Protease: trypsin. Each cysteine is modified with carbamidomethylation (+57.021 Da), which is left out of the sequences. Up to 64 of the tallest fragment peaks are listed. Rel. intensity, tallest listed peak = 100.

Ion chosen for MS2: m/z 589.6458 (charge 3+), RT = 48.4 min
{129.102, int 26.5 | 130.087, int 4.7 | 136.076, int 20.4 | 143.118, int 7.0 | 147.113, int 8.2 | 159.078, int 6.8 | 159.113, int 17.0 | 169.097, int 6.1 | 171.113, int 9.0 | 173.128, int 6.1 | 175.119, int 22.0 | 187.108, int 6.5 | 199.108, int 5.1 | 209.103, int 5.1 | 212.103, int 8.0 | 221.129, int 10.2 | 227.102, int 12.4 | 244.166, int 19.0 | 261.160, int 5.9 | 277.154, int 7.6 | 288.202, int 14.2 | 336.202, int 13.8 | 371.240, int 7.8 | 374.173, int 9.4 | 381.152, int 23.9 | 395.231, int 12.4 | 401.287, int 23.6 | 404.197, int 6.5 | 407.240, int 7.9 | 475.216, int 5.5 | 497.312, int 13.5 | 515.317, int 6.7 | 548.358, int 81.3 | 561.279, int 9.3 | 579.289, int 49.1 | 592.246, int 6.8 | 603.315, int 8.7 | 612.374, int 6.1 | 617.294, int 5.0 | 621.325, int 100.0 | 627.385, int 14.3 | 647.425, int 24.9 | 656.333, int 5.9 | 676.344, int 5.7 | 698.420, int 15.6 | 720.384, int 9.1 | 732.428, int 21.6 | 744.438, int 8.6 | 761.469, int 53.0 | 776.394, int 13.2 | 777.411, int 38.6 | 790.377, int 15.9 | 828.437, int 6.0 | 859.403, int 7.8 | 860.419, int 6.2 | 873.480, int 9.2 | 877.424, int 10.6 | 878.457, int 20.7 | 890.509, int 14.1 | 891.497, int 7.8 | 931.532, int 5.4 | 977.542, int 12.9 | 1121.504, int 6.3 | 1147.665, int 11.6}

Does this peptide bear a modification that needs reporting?
None.

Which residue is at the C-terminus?
Arginine, symbol R.

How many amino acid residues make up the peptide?
16 residues.

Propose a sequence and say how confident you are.
1. VVHAGDPNSENVFLLR (confidence 99%)

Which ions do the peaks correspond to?
548.358: y4+, 761.469: y6+, 579.289: b6+, 647.425: y5+, 381.152: internal HAGD, 401.287: y3+, 175.119: y1+, 790.377: b8+, 288.202: y2+, 890.509: y7+, 336.202: b3+, 977.542: y8+, 877.424: b9+, 561.279: b6-H2O+, 873.480: y7-NH3+, 744.438: y6-NH3+, 212.103: internal PN, 407.240: b4+, 859.403: b9-H2O+, 261.160: internal FL, 676.344: b7+, 209.103: internal HA

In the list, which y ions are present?
y1, y2, y3, y4, y5, y6, y7 and y8.